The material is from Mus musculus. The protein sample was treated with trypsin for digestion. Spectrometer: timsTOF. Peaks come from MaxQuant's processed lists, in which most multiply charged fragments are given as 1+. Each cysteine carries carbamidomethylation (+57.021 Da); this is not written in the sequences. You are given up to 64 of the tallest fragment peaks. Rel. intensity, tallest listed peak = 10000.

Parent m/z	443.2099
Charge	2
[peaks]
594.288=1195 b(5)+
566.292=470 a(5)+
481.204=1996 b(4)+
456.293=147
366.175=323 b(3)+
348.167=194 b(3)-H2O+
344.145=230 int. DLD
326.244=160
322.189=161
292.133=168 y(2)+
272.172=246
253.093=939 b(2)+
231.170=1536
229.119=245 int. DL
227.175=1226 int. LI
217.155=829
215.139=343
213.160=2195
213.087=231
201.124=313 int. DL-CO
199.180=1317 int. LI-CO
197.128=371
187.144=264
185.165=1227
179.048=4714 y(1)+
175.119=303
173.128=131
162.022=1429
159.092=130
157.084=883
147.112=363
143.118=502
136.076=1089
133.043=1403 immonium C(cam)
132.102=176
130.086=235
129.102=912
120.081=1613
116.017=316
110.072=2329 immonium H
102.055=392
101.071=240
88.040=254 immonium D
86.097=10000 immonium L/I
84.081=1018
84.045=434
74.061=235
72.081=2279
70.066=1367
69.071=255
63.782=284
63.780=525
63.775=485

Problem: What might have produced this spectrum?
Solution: HDLDLIC
Confidence: 0.95

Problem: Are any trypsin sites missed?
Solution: No.

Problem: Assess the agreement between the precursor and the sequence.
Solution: Compared with the calculated m/z (443.2104), the error amounts to -1.1 ppm.

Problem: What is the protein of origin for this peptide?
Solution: Serine/threonine-protein phosphatase PP1-alpha catalytic subunit (Ppp1ca, P62137), residues 239 to 245; it is shared, with other genes numbering 2.

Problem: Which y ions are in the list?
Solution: y1 and y2.